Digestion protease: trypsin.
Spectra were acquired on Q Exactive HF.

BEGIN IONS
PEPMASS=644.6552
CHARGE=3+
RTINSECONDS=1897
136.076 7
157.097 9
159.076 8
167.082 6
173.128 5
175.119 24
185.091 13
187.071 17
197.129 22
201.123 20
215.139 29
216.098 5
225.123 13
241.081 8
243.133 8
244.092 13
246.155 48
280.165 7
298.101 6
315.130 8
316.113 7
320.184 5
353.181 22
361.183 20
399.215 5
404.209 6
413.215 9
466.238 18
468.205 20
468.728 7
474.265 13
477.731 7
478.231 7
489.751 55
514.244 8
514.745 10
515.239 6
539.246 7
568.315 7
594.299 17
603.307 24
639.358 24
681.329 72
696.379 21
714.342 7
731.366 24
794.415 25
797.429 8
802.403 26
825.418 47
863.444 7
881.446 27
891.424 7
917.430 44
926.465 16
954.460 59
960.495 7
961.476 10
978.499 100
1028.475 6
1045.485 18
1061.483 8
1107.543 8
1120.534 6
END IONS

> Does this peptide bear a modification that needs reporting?
No, none to report.

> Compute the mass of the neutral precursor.
It comes to 1930.944 Da, via (m/z − 1.00728) × 3.

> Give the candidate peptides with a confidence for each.
LRGPSGAGEEPSLSQYQR
Conf.: confident

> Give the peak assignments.
136.076 -> imm(Y), 157.097 -> internal-PS-CO, 159.076 -> internal-GE-CO, 167.082 -> internal-PS-H2O, 173.128 -> internal-SL-CO, 175.119 -> y1, 185.091 -> internal-PS, 187.071 -> internal-GE, 201.123 -> internal-SL, 216.098 -> internal-SQ, 298.101 -> internal-GEE-H2O, 315.130 -> internal-GAGE, 316.113 -> internal-GEE, 320.184 -> b7(2+), 404.209 -> b9-H2O(2+), 413.215 -> b9(2+), 466.238 -> y3, 468.728 -> b10-H2O(2+), 477.731 -> b10(2+), 478.231 -> b10(2+) 13C, 489.751 -> y8(2+), 568.315 -> b6, 594.299 -> y4, 639.358 -> b7, 681.329 -> y5, 696.379 -> b8, 794.415 -> y6, 797.429 -> a9, 825.418 -> b9, 863.444 -> y7-H2O, 881.446 -> y7, 926.465 -> a10, 954.460 -> b10, 960.495 -> y8-H2O, 961.476 -> y8-NH3, 978.499 -> y8, 1107.543 -> y9, 1120.534 -> b12-H2O

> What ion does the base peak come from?
The peak at m/z 978.499 belongs to y8, i.e. the last 8 residues (PSLSQYQR), charge 1+.

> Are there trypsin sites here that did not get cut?
The missed-cleavage count is 1, with no cut after R2.

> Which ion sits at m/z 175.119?
m/z 175.119 is due to y1, that is, the last residue (R), charge 1+.

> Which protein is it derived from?
Nucleoporin 88 (NUP88, F6R672), residues 84 to 101.